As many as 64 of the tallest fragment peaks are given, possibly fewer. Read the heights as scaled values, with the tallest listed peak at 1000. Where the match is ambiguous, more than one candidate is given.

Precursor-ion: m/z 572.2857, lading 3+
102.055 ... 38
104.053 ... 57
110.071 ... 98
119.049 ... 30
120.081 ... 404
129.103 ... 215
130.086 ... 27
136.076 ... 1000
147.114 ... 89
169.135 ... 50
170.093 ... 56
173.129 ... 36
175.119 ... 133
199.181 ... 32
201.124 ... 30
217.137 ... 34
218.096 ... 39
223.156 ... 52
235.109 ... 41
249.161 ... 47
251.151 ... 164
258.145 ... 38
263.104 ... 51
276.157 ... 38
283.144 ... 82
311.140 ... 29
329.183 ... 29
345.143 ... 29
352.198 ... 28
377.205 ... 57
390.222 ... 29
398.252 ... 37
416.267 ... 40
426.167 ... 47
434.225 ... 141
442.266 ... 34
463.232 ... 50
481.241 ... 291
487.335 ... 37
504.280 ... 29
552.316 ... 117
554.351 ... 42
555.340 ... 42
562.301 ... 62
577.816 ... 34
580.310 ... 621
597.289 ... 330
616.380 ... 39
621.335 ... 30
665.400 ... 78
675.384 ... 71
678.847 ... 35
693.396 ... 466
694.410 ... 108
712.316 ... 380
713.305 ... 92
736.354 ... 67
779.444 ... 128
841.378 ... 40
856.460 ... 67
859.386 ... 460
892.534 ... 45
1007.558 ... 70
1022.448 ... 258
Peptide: HLTEVLYFDYGTEK
ID confidence: 0.99
Next best: n/a
PTMs: none
Chemical formula: C80H115N17O25
Calculated mass: 1713.8250 Da
Precursor mass error: +6.0 ppm
Matched intensity: 79%
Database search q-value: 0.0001
Order not fixed by the main ion series: H1-L2
Interpreted peaks: {"Imm-Y": 136.08, "b5": 580.31, "b6": 693.40, "y7": 859.39, "Imm-F": 120.08, "y6": 712.32, "y5": 597.29, "b4": 481.24, "y8": 1022.45, "y1-H2O": 129.10, "b2": 251.15, "y4": 434.23, "a5": 552.32, "Imm-H": 110.07, "y1": 147.11, "int YF-CO": 283.14, "a6": 665.40, "b6-H2O": 675.38, "b7": 856.46, "b5-H2O": 562.30, "y3": 377.21, "a2": 223.16, "int FD": 263.10, "b4-H2O": 463.23, "int YFD": 426.17, "int FD-CO": 235.11, "y7-H2O": 841.38, "y2-H2O": 258.15, "y2": 276.16, "Imm-E": 102.06, "int YF": 311.14, "b3": 352.20, "y1-NH3": 130.09}
Apparently also in the isolation window: NMDDSFDIYEIKAR (3+, m/z 572.94): y1 175.12, y4 487.34, y5 616.38, y6 779.44, y8 1007.56

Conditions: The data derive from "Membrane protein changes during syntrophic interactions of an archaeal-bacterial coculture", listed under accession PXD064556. Organisms in this study: Nitratidesulfovibrio vulgaris str. Hildenborough and Methanococcus maripaludis S2. Recorded for this sample: treatment: monoculture; material: whole cells; medium: CCMA medium, anaerobic, 37 °C; time: stationary phase. Proteins were cut into peptides with trypsin. Spectra were recorded on Orbitrap Exploris 480 using HCD fragmentation.